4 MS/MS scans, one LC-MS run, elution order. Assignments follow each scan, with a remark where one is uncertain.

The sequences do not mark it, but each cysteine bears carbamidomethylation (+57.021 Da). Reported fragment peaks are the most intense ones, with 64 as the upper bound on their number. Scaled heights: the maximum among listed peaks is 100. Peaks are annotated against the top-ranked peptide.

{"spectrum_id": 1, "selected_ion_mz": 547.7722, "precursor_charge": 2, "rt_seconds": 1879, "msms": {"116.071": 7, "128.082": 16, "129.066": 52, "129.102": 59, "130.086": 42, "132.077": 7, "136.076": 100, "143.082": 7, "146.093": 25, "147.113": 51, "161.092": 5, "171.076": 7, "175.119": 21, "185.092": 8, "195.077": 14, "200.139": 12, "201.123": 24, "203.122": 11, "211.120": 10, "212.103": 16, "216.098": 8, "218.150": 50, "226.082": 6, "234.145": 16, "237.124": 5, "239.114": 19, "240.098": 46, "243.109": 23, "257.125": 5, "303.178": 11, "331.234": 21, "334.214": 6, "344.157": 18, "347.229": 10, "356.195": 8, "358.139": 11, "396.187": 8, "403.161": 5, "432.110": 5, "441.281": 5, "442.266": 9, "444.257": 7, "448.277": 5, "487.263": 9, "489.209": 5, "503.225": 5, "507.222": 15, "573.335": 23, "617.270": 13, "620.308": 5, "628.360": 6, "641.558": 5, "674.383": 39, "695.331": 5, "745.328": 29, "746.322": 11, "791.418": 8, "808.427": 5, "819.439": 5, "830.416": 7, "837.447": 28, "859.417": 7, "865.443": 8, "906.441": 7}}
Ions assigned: 147.113 y1 +K | 218.150 y2 +A | 331.234 y3 +L | 573.335 y5 +NQ | 674.383 y6 +T | 837.447 y7 +Y | 257.125 b2 +QQ | 129.102 y1-H2O | 130.086 y1-NH3 | 200.139 y2-H2O | 201.123 y2-NH3 | 441.281 y4-H2O | 442.266 y4-NH3 | 819.439 y7-H2O | 239.114 b2-H2O | 240.098 b2-NH3 | 403.161 b3-NH3 | 503.225 b4-H2O | 617.270 b5-H2O | 745.328 b6-H2O | 216.098 int TN | 243.109 int NQ | 344.157 int TNQ | 356.195 int NQL | 507.222 int QYTN | 136.076 imm Y
Proposed peptides: {"QQYTNQLAK at M+1": 0.90}
Matched intensity: 63%; From protein: Syntaxin-7 (STX7, O15400)

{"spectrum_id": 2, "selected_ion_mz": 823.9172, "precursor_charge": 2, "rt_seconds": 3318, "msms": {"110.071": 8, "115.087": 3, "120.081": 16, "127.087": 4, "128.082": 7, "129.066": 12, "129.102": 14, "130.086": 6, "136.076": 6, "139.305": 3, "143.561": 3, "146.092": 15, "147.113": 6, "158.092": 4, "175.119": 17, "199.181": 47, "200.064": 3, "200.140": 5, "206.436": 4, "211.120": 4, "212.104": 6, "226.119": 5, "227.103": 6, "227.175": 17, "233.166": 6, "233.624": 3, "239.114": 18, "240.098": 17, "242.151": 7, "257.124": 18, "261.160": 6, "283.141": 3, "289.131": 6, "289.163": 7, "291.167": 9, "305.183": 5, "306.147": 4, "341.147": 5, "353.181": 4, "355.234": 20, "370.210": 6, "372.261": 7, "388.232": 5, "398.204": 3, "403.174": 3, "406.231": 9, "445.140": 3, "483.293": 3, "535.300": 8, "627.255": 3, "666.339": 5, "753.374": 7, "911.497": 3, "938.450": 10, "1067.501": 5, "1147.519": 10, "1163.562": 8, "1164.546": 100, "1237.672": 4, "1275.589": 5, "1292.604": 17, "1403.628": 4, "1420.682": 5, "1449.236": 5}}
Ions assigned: 175.119 y1 +R | 289.163 y2 +N | 388.232 y3 +V | 535.300 y4 +F | 666.339 y5 +M | 753.374 y6 +S | 938.450 y8 +NA | 1067.501 y9 +Q(deam) | 1164.546 y10 +P | 1292.604 y11 +Q | 1420.682 y12 +Q | 227.175 b2 +LI | 355.234 b3 +Q | 483.293 b4 +Q | 158.092 y1-NH3 | 1147.519 y10-NH3 | 1275.589 y11-NH3 | 1403.628 y12-NH3 | 199.181 a2 | 226.119 int QP | 227.103 int PQ(deam) | 242.151 int IQ | 257.124 int QQ | 341.147 int PQ(deam)N | 370.210 int IQQ | 120.081 imm F
Proposed peptides: {"LIQQPQ(deam)NASMFVNR": 0.95}
Matched intensity: 60%; From protein: 4-aminobutyrate aminotransferase, mitochondrial (ABAT, P80404)

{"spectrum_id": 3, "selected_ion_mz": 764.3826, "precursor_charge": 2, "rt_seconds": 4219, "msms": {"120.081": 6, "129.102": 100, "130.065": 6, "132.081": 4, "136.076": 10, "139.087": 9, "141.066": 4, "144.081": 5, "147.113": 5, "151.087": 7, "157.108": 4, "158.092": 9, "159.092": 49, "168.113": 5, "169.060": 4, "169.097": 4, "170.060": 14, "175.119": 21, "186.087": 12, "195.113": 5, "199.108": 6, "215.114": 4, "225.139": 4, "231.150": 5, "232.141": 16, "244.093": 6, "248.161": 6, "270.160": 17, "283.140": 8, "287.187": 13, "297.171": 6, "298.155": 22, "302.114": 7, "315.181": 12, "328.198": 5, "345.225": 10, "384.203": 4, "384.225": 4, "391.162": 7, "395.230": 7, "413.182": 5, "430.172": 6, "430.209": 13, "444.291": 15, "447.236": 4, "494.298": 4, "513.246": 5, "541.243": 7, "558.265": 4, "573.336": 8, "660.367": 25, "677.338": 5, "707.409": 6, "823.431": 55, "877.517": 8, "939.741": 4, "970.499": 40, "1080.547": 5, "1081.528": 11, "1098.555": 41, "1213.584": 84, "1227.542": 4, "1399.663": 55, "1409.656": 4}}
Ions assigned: 175.119 y1 +R | 232.141 y2 +G | 345.225 y3 +L | 444.291 y4 +V | 573.336 y5 +E | 660.367 y6 +S | 823.431 y7 +Y | 970.499 y8 +F | 1098.555 y9 +Q | 1213.584 y10 +D | 1399.663 y11 +W | 315.181 b2 +KW | 430.209 b3 +D | 558.265 b4 +Q | 157.108 y1-H2O | 158.092 y1-NH3 | 215.114 y2-NH3 | 328.198 y3-NH3 | 1080.547 y9-H2O | 1081.528 y9-NH3 | 297.171 b2-H2O | 298.155 b2-NH3 | 413.182 b3-NH3 | 541.243 b4-NH3 | 287.187 a2 | 244.093 int DQ | 302.114 int WD | 391.162 int DQF | 430.172 int WDQ | 120.081 imm F | 136.076 imm Y | 159.092 imm W
Proposed peptides: {"KWDQFYSEVLGR": 0.99}
Matched intensity: 67%

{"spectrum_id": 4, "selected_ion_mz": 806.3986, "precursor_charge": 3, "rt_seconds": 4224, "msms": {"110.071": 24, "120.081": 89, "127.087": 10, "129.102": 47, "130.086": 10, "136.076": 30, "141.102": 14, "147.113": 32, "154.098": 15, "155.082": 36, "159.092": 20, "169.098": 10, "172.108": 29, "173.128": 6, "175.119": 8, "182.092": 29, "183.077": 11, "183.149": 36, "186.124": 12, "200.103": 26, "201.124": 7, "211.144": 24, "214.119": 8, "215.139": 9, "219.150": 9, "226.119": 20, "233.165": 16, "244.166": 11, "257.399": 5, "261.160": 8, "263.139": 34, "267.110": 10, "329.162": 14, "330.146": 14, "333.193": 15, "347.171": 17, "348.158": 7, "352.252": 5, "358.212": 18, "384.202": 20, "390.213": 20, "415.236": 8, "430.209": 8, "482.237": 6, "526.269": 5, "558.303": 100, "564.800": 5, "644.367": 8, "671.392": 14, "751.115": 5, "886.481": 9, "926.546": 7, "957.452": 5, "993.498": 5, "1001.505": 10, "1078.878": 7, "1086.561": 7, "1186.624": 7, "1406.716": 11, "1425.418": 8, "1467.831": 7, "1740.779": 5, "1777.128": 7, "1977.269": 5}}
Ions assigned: 147.113 y1 +K | 333.193 y2 +W | 390.213 y3 +G | 558.303 y5 +PA | 671.392 y6 +L | 886.481 y8 +NT | 1001.505 y9 +D | 200.103 b2 +QA | 347.171 b3 +F | 129.102 y1-H2O | 130.086 y1-NH3 | 182.092 b2-H2O | 183.077 b2-NH3 | 329.162 b3-H2O | 330.146 b3-NH3 | 172.108 a2 | 141.102 int PA-CO | 169.098 int PA | 183.149 int LP-CO | 211.144 int LP | 215.139 int IT | 226.119 int PAG | 233.165 int FI-CO | 261.160 int FI | 110.071 imm H | 120.081 imm F | 136.076 imm Y | 159.092 imm W
Proposed peptides: {"QAFITAQN(deam)HGYALDNTLPAGWK": 0.50, "QAFITAQ(deam)NHGYALDNTLPAGWK": 0.30}
Too few site-determining ions to place the modification firmly.
From protein: Carbamoyl-phosphate synthase [ammonia], mitochondrial (CPS1, P31327)

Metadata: The sample material stems from Homo sapiens. The proteins had been digested by trypsin. Fragmentation = HCD.